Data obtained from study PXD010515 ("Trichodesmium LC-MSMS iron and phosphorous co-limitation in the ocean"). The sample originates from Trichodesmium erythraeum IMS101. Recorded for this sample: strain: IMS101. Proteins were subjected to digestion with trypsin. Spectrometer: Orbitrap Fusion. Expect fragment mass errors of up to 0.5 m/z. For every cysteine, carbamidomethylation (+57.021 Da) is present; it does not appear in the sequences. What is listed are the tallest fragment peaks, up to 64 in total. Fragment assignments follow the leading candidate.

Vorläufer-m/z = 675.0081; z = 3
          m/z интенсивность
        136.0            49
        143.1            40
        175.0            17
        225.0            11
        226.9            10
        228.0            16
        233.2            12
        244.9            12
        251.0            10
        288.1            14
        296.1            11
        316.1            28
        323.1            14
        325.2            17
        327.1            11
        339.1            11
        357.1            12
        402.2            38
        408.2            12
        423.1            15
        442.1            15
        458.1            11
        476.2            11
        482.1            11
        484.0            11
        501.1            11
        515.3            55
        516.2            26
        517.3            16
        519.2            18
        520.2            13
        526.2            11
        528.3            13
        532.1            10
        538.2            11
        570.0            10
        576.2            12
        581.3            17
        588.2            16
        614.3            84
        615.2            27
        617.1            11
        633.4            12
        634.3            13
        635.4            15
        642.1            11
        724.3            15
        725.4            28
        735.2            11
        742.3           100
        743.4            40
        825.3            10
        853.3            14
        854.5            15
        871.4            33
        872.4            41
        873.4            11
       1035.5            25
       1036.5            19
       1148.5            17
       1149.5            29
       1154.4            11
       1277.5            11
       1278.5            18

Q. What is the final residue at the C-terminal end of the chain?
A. Arginine, written R.

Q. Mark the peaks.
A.
742.3 → y6
614.3 → y5
515.3 → y4
136.0 → Y immonium
143.1 → a2
743.4 → y6 M+1
402.2 → y3
871.4 → y7
725.4 → y6-NH3
175.0 → y1
1148.5 → y9
288.1 → y2
853.3 → y14++ or y7-H2O
1277.5 → y10

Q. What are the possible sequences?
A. GIFDEALENYEQVLNIR
Probability correct: 99%